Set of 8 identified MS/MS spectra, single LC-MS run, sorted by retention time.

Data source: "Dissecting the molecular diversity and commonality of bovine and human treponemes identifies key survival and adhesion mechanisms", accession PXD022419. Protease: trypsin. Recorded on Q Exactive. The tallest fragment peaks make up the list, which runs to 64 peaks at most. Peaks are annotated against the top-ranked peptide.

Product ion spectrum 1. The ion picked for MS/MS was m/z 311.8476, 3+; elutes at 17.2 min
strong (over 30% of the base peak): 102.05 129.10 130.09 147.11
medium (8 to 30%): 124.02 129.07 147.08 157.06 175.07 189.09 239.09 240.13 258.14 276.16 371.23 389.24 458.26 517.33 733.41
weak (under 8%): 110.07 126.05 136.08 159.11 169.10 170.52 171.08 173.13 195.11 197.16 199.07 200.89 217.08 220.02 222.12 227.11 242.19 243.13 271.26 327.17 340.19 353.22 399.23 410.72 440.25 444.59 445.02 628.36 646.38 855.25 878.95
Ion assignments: y1+ 147.11, y2+ 276.16, y3+ 389.24, y4+ 517.33, y5+ 646.38, y6+ 733.41, y7++ 410.72, y1-H2O+ 129.10, y1-NH3+ 130.09, y2-H2O+ 258.14, y3-H2O+ 371.23, y5-H2O+ 628.36, a2+ 173.13, internal SEKL 458.26, Imm-E 102.05
Candidates:
1) LSSEKLEK (very strong)
Monoisotopic mass: 932.5179 Da
Share of listed intensity explained: 60%
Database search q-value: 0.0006

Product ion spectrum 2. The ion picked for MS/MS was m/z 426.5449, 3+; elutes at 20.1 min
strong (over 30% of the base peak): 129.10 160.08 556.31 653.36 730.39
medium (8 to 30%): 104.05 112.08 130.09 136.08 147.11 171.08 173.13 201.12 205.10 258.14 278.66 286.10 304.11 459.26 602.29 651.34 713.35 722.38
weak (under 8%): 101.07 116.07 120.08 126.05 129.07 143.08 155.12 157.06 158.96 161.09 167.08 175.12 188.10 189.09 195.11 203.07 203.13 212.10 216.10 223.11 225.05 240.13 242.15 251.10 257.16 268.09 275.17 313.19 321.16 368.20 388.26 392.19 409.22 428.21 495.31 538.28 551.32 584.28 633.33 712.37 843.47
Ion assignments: y1+ 147.11, y5+ 633.33, y6+ 730.39, y7+ 843.47, y1-H2O+ 129.10, y1-NH3+ 130.09, y2-H2O+ 258.14, y6-H2O+ 712.37, y6-NH3+ 713.35, a2+ 205.10, internal TSD-H2O 286.10, internal TSD 304.11, internal PNR 368.20, internal PNRSE 584.28, Imm-M 104.05
Candidates:
1) MTSDIPNRSEK (strong)
Monoisotopic mass: 1276.6082 Da
Share of listed intensity explained: 39%
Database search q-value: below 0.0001

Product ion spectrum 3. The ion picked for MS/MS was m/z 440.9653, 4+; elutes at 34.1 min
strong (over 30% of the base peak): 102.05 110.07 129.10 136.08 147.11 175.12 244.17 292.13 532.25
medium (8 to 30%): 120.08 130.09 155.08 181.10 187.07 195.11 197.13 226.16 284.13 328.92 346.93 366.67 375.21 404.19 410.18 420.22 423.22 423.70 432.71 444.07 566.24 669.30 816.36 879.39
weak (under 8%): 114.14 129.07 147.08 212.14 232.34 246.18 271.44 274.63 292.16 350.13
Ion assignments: y1+ 175.12, y3+ 404.19, y4+ 532.25, y5+ 669.30, y6+ 816.36, y9++ 566.24, y10+++ 410.18, b2+ 292.16, b3+ 420.22, internal PG 155.08, internal GE 187.07, internal YQ 292.13, Imm-E 102.05, Imm-H 110.07, Imm-F 120.08, Imm-Y 136.08
Candidates:
1) KYQIPGEEFHQNDR (very strong)
Monoisotopic mass: 1759.8278 Da
Share of listed intensity explained: 54%
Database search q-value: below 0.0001

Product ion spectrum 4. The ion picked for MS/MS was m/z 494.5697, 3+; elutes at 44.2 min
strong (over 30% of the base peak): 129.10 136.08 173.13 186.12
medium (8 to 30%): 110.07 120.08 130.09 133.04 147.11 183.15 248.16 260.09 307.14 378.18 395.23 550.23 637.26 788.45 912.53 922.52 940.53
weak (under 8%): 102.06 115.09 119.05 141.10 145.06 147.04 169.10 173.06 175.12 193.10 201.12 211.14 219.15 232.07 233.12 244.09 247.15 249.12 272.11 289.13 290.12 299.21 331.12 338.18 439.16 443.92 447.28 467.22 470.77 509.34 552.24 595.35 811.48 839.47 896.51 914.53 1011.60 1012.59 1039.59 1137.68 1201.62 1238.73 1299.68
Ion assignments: y1+ 147.11, y2+ 248.16, y3+ 395.23, b2+ 173.06, b4+ 439.16, b5+ 552.24, y1-H2O+ 129.10, y1-NH3+ 130.09, a2+ 145.06, internal HITD 467.22, Imm-E 102.06, Imm-H 110.07, Imm-F 120.08, Imm-Y 136.08
Candidates:
1) DGEHITDGYVFTK (very strong)
Monoisotopic mass: 1480.6834 Da
Share of listed intensity explained: 40%
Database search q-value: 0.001
Probably co-isolated: LGKPLIDRPFTVSGDAC[Carbamidomethyl]K, 4+, precursor 494.27. Ions: b3+ 299.21, y2+ 307.14, y3+ 378.18, b5+ 509.34, y5+ 550.23, y6+ 637.26, b10+ 1137.68, b11+ 1238.73

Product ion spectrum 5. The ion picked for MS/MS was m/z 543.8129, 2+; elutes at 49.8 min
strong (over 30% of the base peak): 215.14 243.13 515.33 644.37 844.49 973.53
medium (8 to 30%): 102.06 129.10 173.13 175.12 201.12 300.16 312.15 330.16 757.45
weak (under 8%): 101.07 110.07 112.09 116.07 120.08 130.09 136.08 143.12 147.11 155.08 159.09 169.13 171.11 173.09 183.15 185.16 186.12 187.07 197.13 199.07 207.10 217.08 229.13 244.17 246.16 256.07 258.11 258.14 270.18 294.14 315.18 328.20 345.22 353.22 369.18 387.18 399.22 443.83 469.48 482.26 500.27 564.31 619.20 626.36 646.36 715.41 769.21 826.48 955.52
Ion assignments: y1+ 175.12, y2+ 246.16, y3+ 345.22, y5+ 515.33, y6+ 644.37, y7+ 757.45, y8+ 844.49, y9+ 973.53, b2+ 243.13, b3+ 330.16, y2-NH3+ 229.13, y3-NH3+ 328.20, y6-H2O+ 626.36, y8-H2O+ 826.48, y9-H2O+ 955.52, b3-H2O+ 312.15, a2+ 215.14, internal GL-CO 143.12, internal GL 171.11, internal SI-CO 173.13, internal EG 187.07, internal ES-H2O 199.07, internal SI 201.12, internal ES 217.08, internal GLV 270.18, internal IEG 300.16, internal SIEG 387.18, internal EGLV 399.22, Imm-E 102.06, Imm-R-NH3 112.09
Candidates:
1) IESIEGLVAR (very strong)
Monoisotopic mass: 1085.6081 Da
Share of listed intensity explained: 84%
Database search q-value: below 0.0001

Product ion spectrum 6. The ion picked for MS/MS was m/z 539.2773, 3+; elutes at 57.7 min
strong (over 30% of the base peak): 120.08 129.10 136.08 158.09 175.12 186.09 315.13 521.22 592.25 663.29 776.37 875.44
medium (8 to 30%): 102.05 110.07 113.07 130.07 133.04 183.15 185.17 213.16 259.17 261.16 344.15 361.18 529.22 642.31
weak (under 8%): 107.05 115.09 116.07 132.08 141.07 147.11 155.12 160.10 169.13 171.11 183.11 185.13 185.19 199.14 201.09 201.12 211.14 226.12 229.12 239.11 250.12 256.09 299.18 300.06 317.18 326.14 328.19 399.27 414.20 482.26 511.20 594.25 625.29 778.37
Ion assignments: y1+ 175.12, y3+ 361.18, y4+ 521.22, y5+ 592.25, y6+ 663.29, y7+ 776.37, y8+ 875.44, b2+ 186.09, b3+ 315.13, b4+ 414.20, b5+ 529.22, b6+ 642.31, y3-NH3+ 344.15, a2+ 158.09, internal IA 185.13, internal IV-CO 185.17, internal VV 199.14, internal AE 201.09, internal EV-CO 201.12, internal IV 213.16, internal EV 229.12, internal VDI 328.19, Imm-E 102.05, Imm-C(cam) 133.04
Candidates:
1) NAEVDIVVIAAC[Carbamidomethyl]GER (very strong)
Monoisotopic mass: 1614.8036 Da
Share of listed intensity explained: 66%
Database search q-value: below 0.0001

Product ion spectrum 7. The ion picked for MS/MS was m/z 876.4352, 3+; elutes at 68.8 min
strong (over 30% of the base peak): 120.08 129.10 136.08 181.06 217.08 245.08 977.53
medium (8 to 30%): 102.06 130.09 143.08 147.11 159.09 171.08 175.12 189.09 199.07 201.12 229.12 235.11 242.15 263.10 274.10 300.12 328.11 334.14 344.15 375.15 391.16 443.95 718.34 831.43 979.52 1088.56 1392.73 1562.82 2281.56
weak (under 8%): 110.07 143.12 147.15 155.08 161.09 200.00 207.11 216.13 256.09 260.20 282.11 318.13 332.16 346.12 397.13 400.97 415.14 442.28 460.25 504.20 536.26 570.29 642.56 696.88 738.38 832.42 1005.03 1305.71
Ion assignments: y1+ 147.11, y2+ 260.20, y8+ 977.53, y11+ 1305.71, y12+ 1392.73, y12++ 696.88, y18++ 1005.03, b2+ 245.08, b3+ 346.12, b5+ 504.20, y1-H2O+ 129.10, y1-NH3+ 130.09, y9-NH3+ 1088.56, b3-H2O+ 328.11, b4-H2O+ 415.14, a2+ 217.08, a3+ 318.13, internal TS-CO 161.09, internal TS-H2O 171.08, internal TS 189.09, internal LS 201.12, internal FS-CO 207.11, internal SK 216.13, internal DI 229.12, internal FS 235.11, internal IQ 242.15, internal SAD-H2O 256.09, internal DF 263.10, internal SAD 274.10, internal PFS 332.16, internal DFA 334.14, internal DID 344.15, internal TSAD 375.15, internal DFAG 391.16, internal PFSKEE 718.34, Imm-E 102.06, Imm-F 120.08
Candidates:
1) DETSADIDFAGLSSIQPFSKEELK (strong)
Monoisotopic mass: 2626.2650 Da
Share of listed intensity explained: 74%
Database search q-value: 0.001

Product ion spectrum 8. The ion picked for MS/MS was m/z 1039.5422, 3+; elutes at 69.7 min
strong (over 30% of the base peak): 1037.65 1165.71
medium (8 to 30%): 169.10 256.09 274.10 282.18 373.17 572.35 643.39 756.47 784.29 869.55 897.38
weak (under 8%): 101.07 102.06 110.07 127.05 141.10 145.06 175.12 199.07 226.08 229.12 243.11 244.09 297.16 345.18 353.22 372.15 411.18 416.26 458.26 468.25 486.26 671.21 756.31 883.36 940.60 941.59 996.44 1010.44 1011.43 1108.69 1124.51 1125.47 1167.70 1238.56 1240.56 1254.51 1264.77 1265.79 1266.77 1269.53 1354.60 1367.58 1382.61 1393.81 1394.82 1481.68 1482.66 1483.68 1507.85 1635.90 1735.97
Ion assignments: y1+ 175.12, y3+ 416.26, y5+ 572.35, y6+ 643.39, y7+ 756.47, y8+ 869.55, y9+ 940.60, y10+ 1037.65, y11+ 1108.69, y12+ 1165.71, y13+ 1264.77, y14+ 1393.81, y15+ 1507.85, b2+ 145.06, b3+ 274.10, b4+ 373.17, b5+ 486.26, b11+ 1269.53, b12+ 1382.61, b13+ 1481.68, b2-H2O+ 127.05, b3-H2O+ 256.09, b5-H2O+ 468.25, a4+ 345.18, a5+ 458.26, internal AP-CO 141.10, internal AP 169.10, internal NE-H2O 226.08, internal EV 229.12, internal QN 243.11, internal NE 244.09, internal PAI 282.18, internal GAPA 297.16, internal APAI 353.22, internal QNE 372.15, internal C[Carbamidomethyl]HI 411.18, Imm-Q 101.07, Imm-E 102.06, Imm-H 110.07, y14+ iso1 1394.82
Candidates:
1) GSEVILDEEC[Carbamidomethyl]HIVQNEVGAPAIIAGVQLR (very strong)
Monoisotopic mass: 3115.5972 Da
Share of listed intensity explained: 83%
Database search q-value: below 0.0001